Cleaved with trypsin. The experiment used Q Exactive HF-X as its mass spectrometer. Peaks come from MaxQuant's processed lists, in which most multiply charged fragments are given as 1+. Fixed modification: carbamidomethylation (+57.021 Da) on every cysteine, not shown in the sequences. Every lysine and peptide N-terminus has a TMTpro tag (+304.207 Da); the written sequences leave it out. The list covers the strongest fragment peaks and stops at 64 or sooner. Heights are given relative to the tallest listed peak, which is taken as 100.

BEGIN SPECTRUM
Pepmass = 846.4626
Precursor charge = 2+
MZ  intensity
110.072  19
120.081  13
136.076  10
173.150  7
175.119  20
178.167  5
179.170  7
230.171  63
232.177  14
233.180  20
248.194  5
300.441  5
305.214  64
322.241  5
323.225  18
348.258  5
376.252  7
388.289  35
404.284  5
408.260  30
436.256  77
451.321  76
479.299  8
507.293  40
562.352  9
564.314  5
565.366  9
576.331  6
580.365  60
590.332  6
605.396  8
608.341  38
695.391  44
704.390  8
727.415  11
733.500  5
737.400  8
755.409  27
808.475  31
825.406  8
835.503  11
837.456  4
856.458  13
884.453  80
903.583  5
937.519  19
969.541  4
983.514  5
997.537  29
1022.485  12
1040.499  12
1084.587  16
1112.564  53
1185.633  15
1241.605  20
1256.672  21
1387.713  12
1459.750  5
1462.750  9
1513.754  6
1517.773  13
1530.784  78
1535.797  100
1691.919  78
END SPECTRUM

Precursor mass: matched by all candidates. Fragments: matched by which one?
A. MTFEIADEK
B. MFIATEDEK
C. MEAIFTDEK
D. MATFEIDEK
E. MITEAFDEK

The answer is D.

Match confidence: firm, 99%
Peak labels: b5 = 884.453; precursor = 1691.919; b1 = 436.256; y1 = 451.321; cleaved tag = 305.214; y2 = 580.365; b7 = 1112.564; y3 = 695.391; b2 = 507.293; b3 = 608.341; y4 = 808.475; a1 = 408.260; b6 = 997.537; b4 = 755.409; y8 = 1256.672; b8 = 1241.605; y5 = 937.519; y6 = 1084.587; y7 = 1185.633; a5 = 856.458; imm(F) = 120.081; a4 = 727.415; y2-H2O = 562.352; b4-H2O = 737.400; a2 = 479.299; b3-H2O = 590.332; a6 = 969.541; precursor-H2O 2+ = 837.456